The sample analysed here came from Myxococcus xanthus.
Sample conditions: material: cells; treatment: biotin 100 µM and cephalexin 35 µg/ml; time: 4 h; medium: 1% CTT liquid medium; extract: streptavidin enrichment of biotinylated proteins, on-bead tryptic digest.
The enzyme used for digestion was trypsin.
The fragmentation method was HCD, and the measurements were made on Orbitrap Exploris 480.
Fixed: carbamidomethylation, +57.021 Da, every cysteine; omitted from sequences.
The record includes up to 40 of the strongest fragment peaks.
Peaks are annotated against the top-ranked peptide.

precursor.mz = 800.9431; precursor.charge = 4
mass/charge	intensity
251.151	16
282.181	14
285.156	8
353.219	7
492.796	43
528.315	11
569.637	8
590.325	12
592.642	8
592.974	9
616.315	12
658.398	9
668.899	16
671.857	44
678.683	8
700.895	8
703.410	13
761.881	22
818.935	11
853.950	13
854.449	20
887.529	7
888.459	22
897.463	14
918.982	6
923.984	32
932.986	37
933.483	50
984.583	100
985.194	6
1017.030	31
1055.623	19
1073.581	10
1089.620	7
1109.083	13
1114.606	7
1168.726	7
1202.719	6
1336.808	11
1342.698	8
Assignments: 984.583 is y9, 933.483 is b18++ isotope, 492.796 is y9++, 932.986 is b18++, 923.984 is b18-H2O++, 1017.030 is b20++, 888.459 is b17-H2O++, 761.881 is b14++, 854.449 is b16++ isotope, 1055.623 is y10, 668.899 is y13++, 251.151 is b2, 897.463 is b17++, 282.181 is internal PAL, 1109.083 is b22++, 853.950 is b16++, 703.410 is y6, 590.325 is y5, 1336.808 is y13, 528.315 is y10++, 1073.581 is b21++, 569.637 is b16+++, 1168.726 is y11, 353.219 is internal APAL, 887.529 is y8
Call: HISGEPFDVLRGDVIASAPALAPALLSEAKR
Conf.: 90%
Not ruled out: none in contention
PTMs: none | Calculated mass: 3199.7353 Da | Mass error: +2.5 ppm | Explained intensity: 78% | Bonds covered: 11 of 30 | Protein match: Inositol-1-monophosphatase (HNV28_34535, A0A7Y4IQC2) | Location: 231-261 | Observed mass: 3199.743 Da